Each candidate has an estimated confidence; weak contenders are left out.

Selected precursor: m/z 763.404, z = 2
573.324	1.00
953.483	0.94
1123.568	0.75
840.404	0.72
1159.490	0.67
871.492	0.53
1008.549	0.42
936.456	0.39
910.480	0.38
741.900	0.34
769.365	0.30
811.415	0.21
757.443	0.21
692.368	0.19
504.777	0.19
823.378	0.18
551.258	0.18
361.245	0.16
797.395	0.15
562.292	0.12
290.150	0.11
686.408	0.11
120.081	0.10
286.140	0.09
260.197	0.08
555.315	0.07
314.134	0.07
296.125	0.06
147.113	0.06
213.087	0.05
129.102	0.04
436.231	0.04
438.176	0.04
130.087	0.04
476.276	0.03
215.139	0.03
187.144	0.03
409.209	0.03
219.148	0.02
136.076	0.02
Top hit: [+43.0058]-VFLDHNALPDTLK [90%]
PTMs: carbamylation on the N-terminus | Elemental formula: C69H108N18O21 | Matched intensity: 77% | Bonds covered: 12 of 12 | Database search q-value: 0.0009 | Source protein: Integrin beta-2 (ITGB2, P05107) | Neutral mass: 1524.793 Da
Explained peaks:
573.324	1.00 = y5
953.483	0.94 = b8
1123.568	0.75 = y10
840.404	0.72 = b7
1159.490	0.67 = n/a
871.492	0.53 = y8
1008.549	0.42 = y9
936.456	0.39 = b8-NH3
910.480	0.38 = n/a
741.900	0.34 = n/a
769.365	0.30 = b6
811.415	0.21 = n/a
757.443	0.21 = y7
692.368	0.19 = y12++
504.777	0.19 = y9++
823.378	0.18 = b7-NH3
551.258	0.18 = n/a
361.245	0.16 = y3
797.395	0.15 = n/a
562.292	0.12 = y10++
290.150	0.11 = b2
686.408	0.11 = y6
120.081	0.10 = imm(F)
286.140	0.09 = n/a
260.197	0.08 = y2
555.315	0.07 = y5-H2O
314.134	0.07 = internal PDT
296.125	0.06 = internal PDT-H2O
147.113	0.06 = y1
213.087	0.05 = internal PD
129.102	0.04 = y1-H2O
436.231	0.04 = internal HNAL
438.176	0.04 = internal DHNA
130.087	0.04 = y1-NH3
476.276	0.03 = y4
215.139	0.03 = internal TL
187.144	0.03 = internal TL-CO
409.209	0.03 = n/a
219.148	0.02 = n/a
136.076	0.02 = n/a

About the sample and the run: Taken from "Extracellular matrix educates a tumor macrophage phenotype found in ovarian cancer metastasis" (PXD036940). Biological source: Homo sapiens. Recorded for this sample: clinical group: ovarian cancer metastasis; extract: ECM enrichment, urea solubilization, trypsin digest. Digested with trypsin. Run on Q Exactive.